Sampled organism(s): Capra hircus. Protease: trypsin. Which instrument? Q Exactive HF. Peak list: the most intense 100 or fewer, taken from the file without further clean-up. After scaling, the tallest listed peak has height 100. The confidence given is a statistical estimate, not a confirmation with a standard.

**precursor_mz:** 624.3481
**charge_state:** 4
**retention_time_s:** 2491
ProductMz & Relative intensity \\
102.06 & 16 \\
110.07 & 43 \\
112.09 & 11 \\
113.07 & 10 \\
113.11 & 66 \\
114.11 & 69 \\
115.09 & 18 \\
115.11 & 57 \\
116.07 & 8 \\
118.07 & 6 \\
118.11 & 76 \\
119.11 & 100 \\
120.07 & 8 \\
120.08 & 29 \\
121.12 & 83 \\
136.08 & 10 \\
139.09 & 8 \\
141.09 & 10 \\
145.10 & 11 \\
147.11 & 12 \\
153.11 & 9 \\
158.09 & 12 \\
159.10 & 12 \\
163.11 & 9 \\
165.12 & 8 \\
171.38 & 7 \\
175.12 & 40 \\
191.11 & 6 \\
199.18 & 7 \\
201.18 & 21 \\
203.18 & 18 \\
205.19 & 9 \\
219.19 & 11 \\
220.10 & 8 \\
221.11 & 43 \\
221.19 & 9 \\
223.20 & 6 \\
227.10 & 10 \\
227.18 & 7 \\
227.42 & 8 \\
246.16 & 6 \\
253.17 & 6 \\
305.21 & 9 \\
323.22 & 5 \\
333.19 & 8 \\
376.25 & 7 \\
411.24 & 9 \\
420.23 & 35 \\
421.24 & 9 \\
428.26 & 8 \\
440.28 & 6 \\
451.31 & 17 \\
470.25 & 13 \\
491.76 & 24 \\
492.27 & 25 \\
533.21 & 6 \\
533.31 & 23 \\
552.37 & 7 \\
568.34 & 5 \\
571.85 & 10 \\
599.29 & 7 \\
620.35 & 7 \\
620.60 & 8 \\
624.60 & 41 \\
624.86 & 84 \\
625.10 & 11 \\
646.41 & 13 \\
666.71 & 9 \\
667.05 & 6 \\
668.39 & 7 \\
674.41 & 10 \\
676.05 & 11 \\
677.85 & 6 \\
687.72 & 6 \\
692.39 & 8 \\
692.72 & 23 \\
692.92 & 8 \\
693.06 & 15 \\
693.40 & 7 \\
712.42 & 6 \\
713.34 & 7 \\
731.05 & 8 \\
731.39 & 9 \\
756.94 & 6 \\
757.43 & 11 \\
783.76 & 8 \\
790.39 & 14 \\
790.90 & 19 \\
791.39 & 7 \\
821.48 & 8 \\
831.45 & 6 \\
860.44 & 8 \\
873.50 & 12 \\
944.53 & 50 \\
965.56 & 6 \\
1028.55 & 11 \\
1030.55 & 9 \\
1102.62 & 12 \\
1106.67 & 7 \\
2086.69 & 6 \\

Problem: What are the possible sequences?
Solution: {"[+304.2054]-DILLRPELEELRNEHSAR": 0.99}

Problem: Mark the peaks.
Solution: 102.06 imm(E) | 110.07 imm(H) | 112.09 imm(R-NH3) | 113.11 reporter ion | 114.11 reporter ion | 115.11 reporter ion | 118.11 reporter ion | 119.11 reporter ion | 121.12 reporter ion | 158.09 y1-NH3 | 175.12 y1 | 246.16 y2 | 305.21 cleaved tag | 333.19 y3 | 420.23 b1 | 421.24 b1 13C | 470.25 y4 | 491.76 y8++ | 492.27 y8++ 13C | 533.31 b2 | 599.29 y5 | 646.41 b3 | 692.39 y17+++ | 713.34 y6 | 756.94 b10++ | 790.39 y13++ | 790.90 y13++ 13C | 791.39 y13++ 13C2